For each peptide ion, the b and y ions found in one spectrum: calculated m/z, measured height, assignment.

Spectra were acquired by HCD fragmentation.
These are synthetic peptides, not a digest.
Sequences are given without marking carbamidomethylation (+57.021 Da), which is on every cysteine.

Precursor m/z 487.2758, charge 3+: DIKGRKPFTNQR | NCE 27
175.119   5% = y1
229.118   10% = b2
349.719   3% = b6^2
381.698   6% = y6^2
417.220   2% = y3
518.268   4% = y4
552.307   38% = y9^2
616.355   100% = y10^2
698.431   2% = b6
762.389   2% = y6

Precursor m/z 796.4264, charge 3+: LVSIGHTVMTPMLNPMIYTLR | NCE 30
175.119   6% = y1
213.160   5% = b2
389.251   4% = y3
447.249   27% = y7^2
552.314   15% = y4
560.813   4% = y9^2
568.810   4% = b11^2
665.398   19% = y5
674.859   4% = y11^2
796.439   85% = y6
807.472   7% = b8
893.491   100% = y7
938.513   16% = b9
1007.534   38% = y8
1039.560   21% = b10
1120.618   13% = y9
1267.654   18% = b12

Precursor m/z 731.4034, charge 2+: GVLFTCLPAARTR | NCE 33
157.097   34% = b2
175.119   54% = y1
270.181   100% = b3
276.167   18% = y2
336.201   15% = y6^2
392.743   4% = y7^2
417.250   6% = b4
472.758   18% = y8^2
518.297   7% = b5
523.282   27% = y9^2
596.816   52% = y10^2
644.348   5% = b12^2
653.358   68% = y11^2
671.395   85% = y6
678.328   17% = b6
784.479   20% = y7
944.509   35% = y8
1045.557   47% = y9
1186.640   7% = b11
1192.625   22% = y10
1287.688   6% = b12
1305.710   20% = y11